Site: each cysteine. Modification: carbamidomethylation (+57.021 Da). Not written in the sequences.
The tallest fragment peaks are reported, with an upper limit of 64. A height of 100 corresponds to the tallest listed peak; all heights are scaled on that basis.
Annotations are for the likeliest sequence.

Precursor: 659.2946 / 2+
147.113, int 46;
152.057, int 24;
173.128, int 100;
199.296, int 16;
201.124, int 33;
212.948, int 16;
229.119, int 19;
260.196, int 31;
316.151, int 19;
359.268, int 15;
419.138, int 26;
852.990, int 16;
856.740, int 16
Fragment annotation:
mz,ion
147.113,y1
260.196,y2
419.138,b3
Candidate: [Gln->pyro-Glu]-QFCSEEFFIK, probability 90%
Mods: cyclisation to pyroglutamate on the N-terminus; Mass error: -0.1 ppm; Share of listed intensity explained: 27%; Backbone bonds with an ion: 3 of 9; Taxon: Caenorhabditis elegans; Residues the ladder does not order: Q1-C3, S4-F8

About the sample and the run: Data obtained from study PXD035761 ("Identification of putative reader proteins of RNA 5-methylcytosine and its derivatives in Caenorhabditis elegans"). Sample species: Caenorhabditis elegans. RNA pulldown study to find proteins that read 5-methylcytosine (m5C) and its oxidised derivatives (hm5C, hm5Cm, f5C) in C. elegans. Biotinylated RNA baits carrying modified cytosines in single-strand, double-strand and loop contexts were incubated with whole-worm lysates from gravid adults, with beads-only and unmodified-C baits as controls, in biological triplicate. The sample: material: whole worm lysate, RNA bait pulldown; time: gravid adult; medium: NGM plates with E. coli HB101. Proteolytic enzyme: trypsin. Mass spectrometer used: Q Exactive. Note that fragments of known charge are reported as if singly charged.